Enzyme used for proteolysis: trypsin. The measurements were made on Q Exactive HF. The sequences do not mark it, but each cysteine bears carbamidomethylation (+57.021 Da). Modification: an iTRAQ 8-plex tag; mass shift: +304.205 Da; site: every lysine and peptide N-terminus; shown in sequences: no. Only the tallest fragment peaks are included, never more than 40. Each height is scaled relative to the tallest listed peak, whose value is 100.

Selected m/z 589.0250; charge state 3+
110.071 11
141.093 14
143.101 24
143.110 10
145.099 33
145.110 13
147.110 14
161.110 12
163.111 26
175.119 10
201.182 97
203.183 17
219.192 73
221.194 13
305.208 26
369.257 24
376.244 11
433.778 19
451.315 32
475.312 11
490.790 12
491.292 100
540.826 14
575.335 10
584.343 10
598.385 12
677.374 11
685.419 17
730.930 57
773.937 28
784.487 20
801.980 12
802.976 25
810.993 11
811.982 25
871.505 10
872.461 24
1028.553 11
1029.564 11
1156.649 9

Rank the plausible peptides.
KEDVSFK
Match confidence: 99%

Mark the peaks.
451.315: y1
598.385: y2
685.419: y3
784.487: y4
1028.553: y6
369.257: b1 2+
433.778: b2 2+
491.292: b3 2+
540.826: b4 2+
584.343: b5 2+
575.335: b5-H2O 2+
1029.564: y6 M+1

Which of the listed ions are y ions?
y1, y2, y3, y4 and y6.

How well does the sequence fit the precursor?
Theoretical m/z = 589.0256, thus error = -1.0 ppm.